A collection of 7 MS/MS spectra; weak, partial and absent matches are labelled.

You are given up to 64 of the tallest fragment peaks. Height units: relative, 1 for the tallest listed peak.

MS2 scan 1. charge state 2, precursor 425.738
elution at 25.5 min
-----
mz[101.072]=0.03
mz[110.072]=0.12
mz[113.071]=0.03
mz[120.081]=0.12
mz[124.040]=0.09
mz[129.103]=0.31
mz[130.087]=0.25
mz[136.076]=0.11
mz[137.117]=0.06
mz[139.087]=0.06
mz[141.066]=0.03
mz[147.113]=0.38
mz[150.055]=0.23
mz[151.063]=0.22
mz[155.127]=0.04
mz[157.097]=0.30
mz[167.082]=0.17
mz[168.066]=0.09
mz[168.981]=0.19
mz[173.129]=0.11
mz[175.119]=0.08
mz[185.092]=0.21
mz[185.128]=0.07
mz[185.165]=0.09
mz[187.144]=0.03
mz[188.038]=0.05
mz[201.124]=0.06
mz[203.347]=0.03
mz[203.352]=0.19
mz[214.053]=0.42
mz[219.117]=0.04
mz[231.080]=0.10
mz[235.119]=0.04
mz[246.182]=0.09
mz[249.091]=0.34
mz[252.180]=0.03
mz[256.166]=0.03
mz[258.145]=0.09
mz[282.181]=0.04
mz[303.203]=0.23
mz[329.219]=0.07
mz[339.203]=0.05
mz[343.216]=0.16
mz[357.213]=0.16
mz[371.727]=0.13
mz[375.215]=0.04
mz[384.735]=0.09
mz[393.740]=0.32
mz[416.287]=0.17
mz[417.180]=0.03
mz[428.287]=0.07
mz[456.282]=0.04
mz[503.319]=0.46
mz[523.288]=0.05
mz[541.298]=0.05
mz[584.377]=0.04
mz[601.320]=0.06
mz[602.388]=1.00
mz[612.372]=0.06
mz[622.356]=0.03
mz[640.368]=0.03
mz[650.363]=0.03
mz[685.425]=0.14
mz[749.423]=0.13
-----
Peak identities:
mz,ion
147.11,y1 +K
246.18,y2 +V
303.20,y3 +G
416.29,y4 +L
503.32,y5 +S
602.39,y6 +V
749.42,y7 +M(+15.99)
375.22,y7^2
249.09,b2 +TM(+15.99)
129.10,y1-18
130.09,y1-17
584.38,y6-18
685.43,y7-64
343.22,y7-64^2
185.09,b2-64
231.08,b2-18
417.18,b4-18
541.30,b6-64
640.37,b7-64
393.74,p-64^2
258.15,int(SLG)
357.21,int(VSLG)
First choice: TM(+15.99)VSLGVK
Reliability: high, 99%
Measured neutral mass: 849.461 Da

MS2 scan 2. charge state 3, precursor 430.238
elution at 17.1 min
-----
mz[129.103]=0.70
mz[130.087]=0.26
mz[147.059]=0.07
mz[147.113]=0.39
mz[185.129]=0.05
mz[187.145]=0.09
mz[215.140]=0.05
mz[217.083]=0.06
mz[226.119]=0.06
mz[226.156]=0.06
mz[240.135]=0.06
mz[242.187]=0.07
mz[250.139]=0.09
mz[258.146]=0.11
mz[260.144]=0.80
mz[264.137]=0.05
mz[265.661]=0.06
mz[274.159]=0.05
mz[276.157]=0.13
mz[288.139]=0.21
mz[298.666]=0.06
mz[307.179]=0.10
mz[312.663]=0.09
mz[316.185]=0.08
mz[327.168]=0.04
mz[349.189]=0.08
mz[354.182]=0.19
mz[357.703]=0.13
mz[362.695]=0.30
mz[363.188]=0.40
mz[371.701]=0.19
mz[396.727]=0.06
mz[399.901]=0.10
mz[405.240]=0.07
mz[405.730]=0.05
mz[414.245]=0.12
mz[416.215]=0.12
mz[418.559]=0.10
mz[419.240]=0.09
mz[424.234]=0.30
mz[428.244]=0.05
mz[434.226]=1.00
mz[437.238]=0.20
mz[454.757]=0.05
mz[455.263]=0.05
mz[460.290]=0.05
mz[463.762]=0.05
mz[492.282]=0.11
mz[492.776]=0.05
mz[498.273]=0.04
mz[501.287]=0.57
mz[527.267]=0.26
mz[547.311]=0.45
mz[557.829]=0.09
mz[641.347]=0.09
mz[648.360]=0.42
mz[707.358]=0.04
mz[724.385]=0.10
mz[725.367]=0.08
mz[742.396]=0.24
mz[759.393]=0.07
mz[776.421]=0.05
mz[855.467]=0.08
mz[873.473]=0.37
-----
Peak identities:
mz,ion
147.11,y1 +K
276.16,y2 +E
363.19,y3 +S
434.23,y4 +A
547.31,y5 +L
274.16,y5^2
648.36,y6 +T
776.42,y7 +Q
873.47,y8 +P
437.24,y8^2
501.29,y9^2 +K
557.83,y10^2 +I
288.14,b2 +(+43.01)-MI
641.35,b5 +KPQ
742.40,b6 +T
371.70,b6^2
428.24,b7^2 +L
463.76,b8^2 +A
129.10,y1-18
130.09,y1-17
258.15,y2-18
416.22,y4-18
759.39,y7-17
492.28,y9-18^2
492.78,y9-17^2
312.66,b5-17^2
724.39,b6-18
725.37,b6-17
362.70,b6-18^2
419.24,b7-18^2
454.76,b8-18^2
498.27,b9-18^2
147.06,a1
260.14,a2
424.23,p-18^3
185.13,int(LA)
187.15,int(TL-28)
215.14,int(TL)
217.08,int(SE)
226.12,int(PQ)
226.16,int(KP)
242.19,int(IK)
327.17,int(PQT)
455.26,int(KPQT)
First choice: (+43.01)-MIKPQTLASEK
Reliability: high, 99%
Measured neutral mass: 1287.692 Da

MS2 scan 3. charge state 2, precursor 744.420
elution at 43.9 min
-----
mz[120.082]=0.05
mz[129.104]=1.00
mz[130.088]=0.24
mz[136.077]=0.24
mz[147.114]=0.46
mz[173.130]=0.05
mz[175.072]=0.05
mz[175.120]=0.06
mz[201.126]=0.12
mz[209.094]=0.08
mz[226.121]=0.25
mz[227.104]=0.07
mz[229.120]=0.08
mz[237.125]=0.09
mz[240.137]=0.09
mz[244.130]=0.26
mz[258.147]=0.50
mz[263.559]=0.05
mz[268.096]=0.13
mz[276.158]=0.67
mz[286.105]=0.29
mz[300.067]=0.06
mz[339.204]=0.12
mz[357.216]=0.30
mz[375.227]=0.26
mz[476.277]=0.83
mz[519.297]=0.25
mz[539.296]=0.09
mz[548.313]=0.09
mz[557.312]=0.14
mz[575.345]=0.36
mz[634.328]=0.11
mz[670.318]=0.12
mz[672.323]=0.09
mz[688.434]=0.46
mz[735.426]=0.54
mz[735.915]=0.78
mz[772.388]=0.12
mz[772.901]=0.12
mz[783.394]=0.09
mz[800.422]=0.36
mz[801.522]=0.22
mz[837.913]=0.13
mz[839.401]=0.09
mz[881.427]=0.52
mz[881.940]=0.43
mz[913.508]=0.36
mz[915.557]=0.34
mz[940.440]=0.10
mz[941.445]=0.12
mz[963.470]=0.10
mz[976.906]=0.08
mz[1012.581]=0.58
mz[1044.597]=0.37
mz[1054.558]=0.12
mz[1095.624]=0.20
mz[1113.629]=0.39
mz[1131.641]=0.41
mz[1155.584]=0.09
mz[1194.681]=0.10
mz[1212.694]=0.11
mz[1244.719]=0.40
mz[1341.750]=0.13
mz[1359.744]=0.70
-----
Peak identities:
mz,ion
147.11,y1 +K
276.16,y2 +E
375.23,y3 +V
476.28,y4 +T
575.35,y5 +V
688.43,y6 +L
801.52,y7 +L
915.56,y8 +N
1044.60,y9 +E
1131.64,y10 +S
1244.72,y11 +L
1359.74,y12 +D
244.13,b2 +KD
357.22,b3 +L
800.42,b7
913.51,b8 +L
1012.58,b9 +V
1113.63,b10 +T
557.31,b10^2
1212.69,b11 +V
1341.75,b12 +E
129.10,y1-18
130.09,y1-17
258.15,y2-18
226.12,b2-18
227.10,b2-17
339.20,b3-18
670.32,b6-17
783.39,b7-17
1095.62,b10-18
548.31,b10-18^2
1194.68,b11-18
735.43,p-18^2
735.92,p-17^2
173.13,int(LS-28)
201.13,int(LS)
229.12,int(DL)
First choice: KDLSENLLVTVEK
Reliability: high, 99%
Measured neutral mass: 1486.825 Da

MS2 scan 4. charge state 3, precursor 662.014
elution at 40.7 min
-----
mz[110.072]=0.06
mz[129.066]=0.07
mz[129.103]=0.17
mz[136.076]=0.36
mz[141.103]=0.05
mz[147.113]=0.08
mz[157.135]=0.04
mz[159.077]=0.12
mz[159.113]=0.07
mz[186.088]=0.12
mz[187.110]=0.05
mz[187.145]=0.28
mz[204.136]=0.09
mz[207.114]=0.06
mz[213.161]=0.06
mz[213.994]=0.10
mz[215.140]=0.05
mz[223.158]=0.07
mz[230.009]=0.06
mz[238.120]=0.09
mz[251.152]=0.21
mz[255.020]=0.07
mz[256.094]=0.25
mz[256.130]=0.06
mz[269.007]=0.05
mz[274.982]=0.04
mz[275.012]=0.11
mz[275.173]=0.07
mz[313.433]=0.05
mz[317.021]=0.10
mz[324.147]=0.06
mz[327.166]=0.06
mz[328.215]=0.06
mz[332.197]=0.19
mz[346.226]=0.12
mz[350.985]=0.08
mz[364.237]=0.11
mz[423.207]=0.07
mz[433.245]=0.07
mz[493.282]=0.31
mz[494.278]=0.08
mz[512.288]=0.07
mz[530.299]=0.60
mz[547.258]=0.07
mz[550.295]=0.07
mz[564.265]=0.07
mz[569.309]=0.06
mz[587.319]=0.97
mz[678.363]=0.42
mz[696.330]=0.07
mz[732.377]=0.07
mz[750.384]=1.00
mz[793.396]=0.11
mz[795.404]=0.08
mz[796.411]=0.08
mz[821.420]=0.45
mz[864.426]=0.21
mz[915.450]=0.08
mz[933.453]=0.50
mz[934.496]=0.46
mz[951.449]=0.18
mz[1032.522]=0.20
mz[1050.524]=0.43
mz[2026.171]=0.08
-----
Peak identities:
mz,ion
147.11,y1 +K
204.14,y2 +G
275.17,y3 +A
332.20,y4 +G
433.25,y5 +T
530.30,y6 +P
587.32,y7 +G
750.38,y8 +Y
821.42,y9 +A
934.50,y10 +L
251.15,b2 +HL
364.24,b3 +L
493.28,b4 +E
550.30,b5 +G
678.36,b6 +Q
793.40,b7 +N(+0.98)
864.43,b8 +A
951.45,b9 +S
1050.52,b10 +V
129.10,y1-18
187.11,y2-17
512.29,y6-18
569.31,y7-18
732.38,y8-18
346.23,b3-18
933.45,b9-18
1032.52,b10-18
223.16,a2
129.07,int(GA)
159.08,int(AS)
186.09,int(GQ)
213.16,int(VL)
238.12,int(GPT-18)
256.13,int(GPT)
110.07,Imm-H
136.08,Imm-Y
First choice: HLLEGQN(+0.98)ASVLAYGPTGAGK
Reliability: fairly high, 95%
Measured neutral mass: 1983.020 Da

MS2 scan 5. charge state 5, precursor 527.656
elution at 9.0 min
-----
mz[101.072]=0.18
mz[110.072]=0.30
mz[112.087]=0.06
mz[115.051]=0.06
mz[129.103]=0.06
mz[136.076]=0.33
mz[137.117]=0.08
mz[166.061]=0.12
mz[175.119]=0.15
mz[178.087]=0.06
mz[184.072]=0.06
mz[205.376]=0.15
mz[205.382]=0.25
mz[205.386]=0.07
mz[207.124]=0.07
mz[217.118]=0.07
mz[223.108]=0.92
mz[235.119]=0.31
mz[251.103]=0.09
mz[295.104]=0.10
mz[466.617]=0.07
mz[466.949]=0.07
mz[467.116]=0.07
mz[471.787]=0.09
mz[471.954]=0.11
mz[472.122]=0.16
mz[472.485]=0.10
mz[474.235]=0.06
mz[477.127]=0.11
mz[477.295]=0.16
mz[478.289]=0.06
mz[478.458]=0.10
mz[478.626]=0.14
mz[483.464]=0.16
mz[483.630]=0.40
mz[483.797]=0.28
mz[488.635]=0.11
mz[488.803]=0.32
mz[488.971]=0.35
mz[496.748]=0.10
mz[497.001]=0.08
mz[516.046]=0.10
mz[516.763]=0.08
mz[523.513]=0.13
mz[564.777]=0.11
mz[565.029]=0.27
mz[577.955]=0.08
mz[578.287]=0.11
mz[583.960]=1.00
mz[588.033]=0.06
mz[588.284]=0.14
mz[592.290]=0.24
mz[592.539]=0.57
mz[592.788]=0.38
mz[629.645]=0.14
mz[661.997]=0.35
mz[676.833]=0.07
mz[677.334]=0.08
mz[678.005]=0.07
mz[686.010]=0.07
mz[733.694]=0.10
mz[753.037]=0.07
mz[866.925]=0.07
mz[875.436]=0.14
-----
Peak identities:
mz,ion
175.12,y1 +R
676.83,y11^2
875.44,y15^2
583.96,y15^3
629.65,y16^3 +H
662.00,y17^3 +P
733.69,y20^3 +GSA
251.10,b2 +SY
866.93,y15-17^2
223.11,a2
101.07,Imm-Q
110.07,Imm-H
112.09,Imm-R-17
136.08,Imm-Y
677.33,y11^2+i
First choice: SYQGGSAPHPSGRPTHHGYSQNRR
Reliability: fairly high, 90%
Measured neutral mass: 2633.244 Da

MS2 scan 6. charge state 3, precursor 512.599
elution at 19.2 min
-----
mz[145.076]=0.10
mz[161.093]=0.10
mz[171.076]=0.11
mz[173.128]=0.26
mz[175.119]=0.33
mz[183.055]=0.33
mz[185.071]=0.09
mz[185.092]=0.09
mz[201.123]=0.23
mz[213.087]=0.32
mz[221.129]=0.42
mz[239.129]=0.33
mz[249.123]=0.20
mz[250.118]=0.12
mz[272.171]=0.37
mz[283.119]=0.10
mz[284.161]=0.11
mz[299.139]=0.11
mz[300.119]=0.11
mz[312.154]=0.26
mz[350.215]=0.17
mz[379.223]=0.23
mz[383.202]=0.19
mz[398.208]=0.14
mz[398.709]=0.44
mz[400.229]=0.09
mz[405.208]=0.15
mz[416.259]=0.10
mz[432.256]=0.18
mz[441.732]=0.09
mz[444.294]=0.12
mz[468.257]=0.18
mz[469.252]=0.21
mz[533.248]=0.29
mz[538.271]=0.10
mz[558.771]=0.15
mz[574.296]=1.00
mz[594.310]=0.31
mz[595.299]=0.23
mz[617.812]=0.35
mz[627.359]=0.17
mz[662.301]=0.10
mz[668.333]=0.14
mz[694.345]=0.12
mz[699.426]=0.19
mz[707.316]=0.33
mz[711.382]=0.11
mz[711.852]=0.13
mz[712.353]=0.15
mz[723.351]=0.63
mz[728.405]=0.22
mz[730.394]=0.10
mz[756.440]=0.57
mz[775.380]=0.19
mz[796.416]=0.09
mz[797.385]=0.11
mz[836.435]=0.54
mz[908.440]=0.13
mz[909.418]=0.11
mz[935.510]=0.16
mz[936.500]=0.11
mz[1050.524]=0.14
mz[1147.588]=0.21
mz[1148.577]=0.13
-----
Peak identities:
mz,ion
175.12,y1 +R
272.17,y2 +P
400.23,y3 +Q
594.31,y5 +GH
723.35,y6 +Q(+0.98)
836.44,y7 +I
935.51,y8 +V
468.26,y8^2
1050.52,y9 +D
1147.59,y10 +P
574.30,y10^2
617.81,y11^2 +S
668.33,y12^2 +T
711.85,y13^2 +S
201.12,b2 +LS
383.20,y3-17
284.16,b3-18
173.13,a2
300.12,int(SPD)
312.15,int(PDV)
712.35,y13^2+i
First choice: LSTSPDVIQ(+0.98)GHQPR
Reliability: medium, 80%
Other candidates: LSTSPDVIQGHQ(+0.98)PR (very low, 20%)
Measured neutral mass: 1534.775 Da

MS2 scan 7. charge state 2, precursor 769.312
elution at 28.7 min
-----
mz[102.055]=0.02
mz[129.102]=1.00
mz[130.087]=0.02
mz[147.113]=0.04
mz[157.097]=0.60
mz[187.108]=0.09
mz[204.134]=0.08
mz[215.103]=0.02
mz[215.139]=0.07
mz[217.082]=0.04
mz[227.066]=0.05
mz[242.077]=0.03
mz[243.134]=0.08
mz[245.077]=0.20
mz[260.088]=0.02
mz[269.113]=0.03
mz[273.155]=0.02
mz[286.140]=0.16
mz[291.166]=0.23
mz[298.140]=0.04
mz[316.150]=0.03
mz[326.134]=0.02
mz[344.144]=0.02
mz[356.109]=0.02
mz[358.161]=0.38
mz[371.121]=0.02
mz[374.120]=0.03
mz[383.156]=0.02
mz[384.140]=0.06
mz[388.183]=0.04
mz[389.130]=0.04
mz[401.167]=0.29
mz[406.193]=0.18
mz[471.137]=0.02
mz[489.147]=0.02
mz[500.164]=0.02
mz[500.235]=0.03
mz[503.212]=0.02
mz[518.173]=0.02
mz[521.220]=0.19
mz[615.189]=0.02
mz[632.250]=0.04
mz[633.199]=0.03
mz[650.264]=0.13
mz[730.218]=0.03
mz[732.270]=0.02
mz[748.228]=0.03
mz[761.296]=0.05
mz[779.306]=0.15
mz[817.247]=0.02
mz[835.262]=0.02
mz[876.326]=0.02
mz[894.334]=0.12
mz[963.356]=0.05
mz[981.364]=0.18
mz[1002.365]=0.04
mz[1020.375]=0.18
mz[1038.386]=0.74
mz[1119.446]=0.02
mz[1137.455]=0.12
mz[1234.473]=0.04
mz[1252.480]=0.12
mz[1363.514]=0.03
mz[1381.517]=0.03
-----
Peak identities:
mz,ion
147.11,y1 +K
204.13,y2 +G
291.17,y3 +S
406.19,y4 +D
521.22,y5 +D
650.26,y6 +E
779.31,y7 +E
894.33,y8 +D
981.36,y9 +S
1038.39,y10 +G
1137.46,y11 +V
1252.48,y12 +D
1381.52,y13 +E
157.10,b1 +(+43.01)-I
286.14,b2 +E
401.17,b3 +D
500.24,b4 +V
130.09,y1-17
187.11,y2-17
273.16,y3-18
388.18,y4-18
503.21,y5-18
632.25,y6-18
761.30,y7-18
876.33,y8-18
963.36,y9-18
1020.38,y10-18
1119.45,y11-18
1234.47,y12-18
1363.51,y13-18
383.16,b3-18
129.10,a1
215.10,int(DV)
217.08,int(ED-28)
227.07,int(ED-18)
242.08,int(GSD-18)
245.08,int(ED)
260.09,int(GSD)
326.13,int(EDV-18)
344.14,int(EDV)
356.11,int(DEE-18)
374.12,int(DEE)
389.13,int(GSDE)
489.15,int(DEED)
102.06,Imm-E
First choice: (+43.01)-IEDVGSDEEDDSGK
Reliability: high, 99%
Measured neutral mass: 1536.609 Da

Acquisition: Sample from Homo sapiens. Peptides were generated by digestion with trypsin. Fragmentation technique: HCD.